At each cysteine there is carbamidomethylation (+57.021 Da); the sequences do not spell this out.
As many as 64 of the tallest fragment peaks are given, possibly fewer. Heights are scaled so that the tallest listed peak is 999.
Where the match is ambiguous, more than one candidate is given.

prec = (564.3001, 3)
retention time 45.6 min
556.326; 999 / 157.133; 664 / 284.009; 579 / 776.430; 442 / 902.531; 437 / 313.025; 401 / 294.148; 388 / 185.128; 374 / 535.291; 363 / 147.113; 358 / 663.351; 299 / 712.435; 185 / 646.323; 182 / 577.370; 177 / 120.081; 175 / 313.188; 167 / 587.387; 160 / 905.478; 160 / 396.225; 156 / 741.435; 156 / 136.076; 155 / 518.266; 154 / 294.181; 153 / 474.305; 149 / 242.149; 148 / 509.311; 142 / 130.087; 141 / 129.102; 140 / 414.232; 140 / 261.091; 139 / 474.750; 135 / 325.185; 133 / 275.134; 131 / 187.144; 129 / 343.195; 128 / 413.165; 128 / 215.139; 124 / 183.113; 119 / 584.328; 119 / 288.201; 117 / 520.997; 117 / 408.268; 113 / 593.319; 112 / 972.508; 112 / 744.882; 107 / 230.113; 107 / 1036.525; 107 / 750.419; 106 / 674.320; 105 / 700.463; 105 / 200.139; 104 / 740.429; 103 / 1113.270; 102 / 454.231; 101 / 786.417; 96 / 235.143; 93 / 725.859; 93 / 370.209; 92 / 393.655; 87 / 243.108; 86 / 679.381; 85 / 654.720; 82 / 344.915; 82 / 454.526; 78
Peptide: AIQTLQMELQQIM(ox)K
Confidence: 0.99
Chemical formula: C72H127N19O23S2; Calculated mass: 1689.8794 Da; Matched intensity: 43%; Bonds covered: 10 of 13; Source protein: Glutamine--fructose-6-phosphate aminotransferase [isomerizing] 2 (GFPT2, O94808); Residues: 306-319; Protein's organism: Homo sapiens; Precursor neutral mass: 1689.878 Da; Stretches of unproven order: A1-I2, L5-Q6, Q11-I12
Explained peaks: a2+ 157.133; y6+ 776.430; y2+ 294.148; b2+ 185.128; y4+ 535.291; y1+ 147.113; y5+ 663.351; y6-CH4SO+ 712.435; y5-NH3+ 646.323; b3+ 313.188; y7+ 905.478; b4-H2O+ 396.225; y4-NH3+ 518.266; b5-H2O+ 509.311; y1-NH3+ 130.087; y1-H2O+ 129.102; b4+ 414.232; internal IQT-H2O 325.185; internal IQT 343.195; y12-H2O++ 744.882; y8+ 1036.525; b7+ 786.417; internal LQQ 370.209

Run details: Taxon: Homo sapiens. The enzyme used for digestion was trypsin. Fragmentation used: HCD.